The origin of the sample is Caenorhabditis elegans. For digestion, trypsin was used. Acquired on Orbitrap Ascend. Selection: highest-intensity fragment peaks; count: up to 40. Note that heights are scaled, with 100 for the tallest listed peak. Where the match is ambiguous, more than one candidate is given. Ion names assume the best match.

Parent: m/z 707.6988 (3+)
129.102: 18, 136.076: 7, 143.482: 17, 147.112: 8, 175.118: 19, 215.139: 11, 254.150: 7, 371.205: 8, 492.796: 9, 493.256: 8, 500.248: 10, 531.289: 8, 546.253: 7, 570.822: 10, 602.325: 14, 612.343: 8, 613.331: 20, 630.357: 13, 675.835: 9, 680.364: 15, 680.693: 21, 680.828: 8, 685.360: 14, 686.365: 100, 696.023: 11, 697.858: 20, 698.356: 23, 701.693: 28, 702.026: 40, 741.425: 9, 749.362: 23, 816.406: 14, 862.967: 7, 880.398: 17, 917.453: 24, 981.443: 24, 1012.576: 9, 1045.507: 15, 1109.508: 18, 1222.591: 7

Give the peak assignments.
175.118 → y1
531.289 → y4
602.325 → y5
749.362 → y6
880.398 → y7
981.443 → y8
1109.508 → y9
1222.591 → y10
371.205 → b3
500.248 → b4
613.331 → b5
741.425 → b6
1012.576 → b9
570.822 → b10^2
917.453 → b16^2
685.360 → y6-CH4SO
816.406 → y7-CH4SO
1045.507 → y9-CH4SO
546.253 → y9-H2O^2
612.343 → b11-H2O^2
686.365 → precursor-CH4SO^3
701.693 → precursor-H2O^3
702.026 → precursor-NH3^3
215.139 → int TL

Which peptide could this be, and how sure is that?
#1 RVDELKGTLQTMM[Oxidation]AENIR (0.95)

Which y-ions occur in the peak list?
y1, y4, y5, y6, y7, y8, y9 and y10.

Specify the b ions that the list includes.
b3, b4, b5, b6, b9, b10 and b16.

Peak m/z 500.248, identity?
m/z 500.248 corresponds to b4, i.e. the first 4 residues (RVDE), charge 1+.

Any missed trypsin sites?
The missed-cleavage count is 2, with no cut after R1 and K6.